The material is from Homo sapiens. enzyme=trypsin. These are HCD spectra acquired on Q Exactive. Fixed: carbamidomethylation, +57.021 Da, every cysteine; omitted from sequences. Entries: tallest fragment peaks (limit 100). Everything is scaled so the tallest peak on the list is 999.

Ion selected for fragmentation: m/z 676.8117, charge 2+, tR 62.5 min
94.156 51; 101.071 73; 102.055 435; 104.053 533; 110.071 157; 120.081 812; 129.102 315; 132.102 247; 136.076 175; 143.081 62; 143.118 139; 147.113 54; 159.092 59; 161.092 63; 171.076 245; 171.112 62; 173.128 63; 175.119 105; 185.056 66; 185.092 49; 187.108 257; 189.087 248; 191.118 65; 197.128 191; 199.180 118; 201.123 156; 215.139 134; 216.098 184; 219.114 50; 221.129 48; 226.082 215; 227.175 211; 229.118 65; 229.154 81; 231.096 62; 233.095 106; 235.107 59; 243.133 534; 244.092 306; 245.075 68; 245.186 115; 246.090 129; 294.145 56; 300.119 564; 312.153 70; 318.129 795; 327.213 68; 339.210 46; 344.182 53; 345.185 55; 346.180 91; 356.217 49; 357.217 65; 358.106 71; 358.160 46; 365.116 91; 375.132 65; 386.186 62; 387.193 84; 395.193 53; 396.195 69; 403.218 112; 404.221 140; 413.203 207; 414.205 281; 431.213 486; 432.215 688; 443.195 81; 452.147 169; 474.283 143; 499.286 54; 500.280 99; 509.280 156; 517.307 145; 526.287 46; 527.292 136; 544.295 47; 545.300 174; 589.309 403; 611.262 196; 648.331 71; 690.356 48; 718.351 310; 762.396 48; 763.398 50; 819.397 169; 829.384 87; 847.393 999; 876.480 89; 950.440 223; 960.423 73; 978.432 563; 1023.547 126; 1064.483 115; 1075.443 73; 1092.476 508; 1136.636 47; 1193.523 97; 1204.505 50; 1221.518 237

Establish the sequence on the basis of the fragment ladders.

Precursor: m/z 676.8117; charge: 2+; neutral mass: 1351.609 Da.

b ladder, starting at 1.007 for a proton, read from the N-terminus:
b ion 327.213: +326.206 = an unassigned stretch
b ion 474.283: +147.070 = F
b ion 589.309: +115.026 = D
b ion 718.351: +129.042 = E
b ion 847.393: +129.042 = E
b ion 978.432: +131.039 = M
b ion 1092.476: +114.044 = N
b ion 1221.518: +129.042 = E
What is left from the last b ion to MH+ less water: 113.09 = L/I

So far the sequence reads [326.206 Da]FDEEMNEL, with masses in place of the unread parts. Each L may be isoleucine.

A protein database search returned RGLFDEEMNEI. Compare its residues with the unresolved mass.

RGL weighs 326.207, for the gap of 326.206.
Total: 1351.608 Da calculated, 1351.609 Da from the precursor.

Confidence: confident, 99%
Interpreted peaks: 102.06 imm. E, 104.05 imm. M, 120.08 imm. F, 132.10 y1, 243.13 y2-H2O, 327.21 b3, 358.16 y3-NH3, 375.13 internal-EMN, 474.28 b4, 589.31 b5, 611.26 b10++, 690.36 a6, 718.35 b6, 819.40 a7, 829.38 b7-H2O, 847.39 b7, 950.44 a8, 960.42 b8-H2O, 978.43 b8, 1064.48 a9, 1075.44 b9-NH3, 1092.48 b9, 1193.52 a10, 1221.52 b10